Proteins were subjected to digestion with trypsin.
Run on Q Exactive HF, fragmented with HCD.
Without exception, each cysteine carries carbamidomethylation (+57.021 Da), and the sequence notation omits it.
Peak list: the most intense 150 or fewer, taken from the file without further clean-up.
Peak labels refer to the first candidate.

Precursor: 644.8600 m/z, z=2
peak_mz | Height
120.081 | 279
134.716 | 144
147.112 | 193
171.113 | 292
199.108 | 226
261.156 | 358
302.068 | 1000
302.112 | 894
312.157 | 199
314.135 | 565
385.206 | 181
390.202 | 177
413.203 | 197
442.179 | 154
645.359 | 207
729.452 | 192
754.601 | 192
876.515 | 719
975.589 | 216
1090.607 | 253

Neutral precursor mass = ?
1287.705 Da = 2 × (m/z − 1.00728).

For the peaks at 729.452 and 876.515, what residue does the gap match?
The spacing comes out at 147.063. That corresponds to phenylalanine (F), residue mass 147.068.

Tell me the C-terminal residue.
Lysine, i.e. K.

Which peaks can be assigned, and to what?
y1: 147.11
y2: 261.16
y6: 729.45
y7: 876.52
y8: 975.59
y9: 1090.61
b2: 199.11
b3: 314.14
b4: 413.20
a2: 171.11
a4: 385.21
int(PDV): 312.16
int(FLE): 390.20
Imm-F: 120.08

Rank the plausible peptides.
TPDVFLELINK
Probability correct: 99%

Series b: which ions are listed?
b2, b3 and b4.

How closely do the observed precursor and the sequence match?
That is an error of -1.6 ppm, since the calculated m/z is 644.8610.

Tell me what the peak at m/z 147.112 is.
m/z 147.112: y1, the last residue (K), charge 1+.

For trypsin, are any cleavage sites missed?
None present.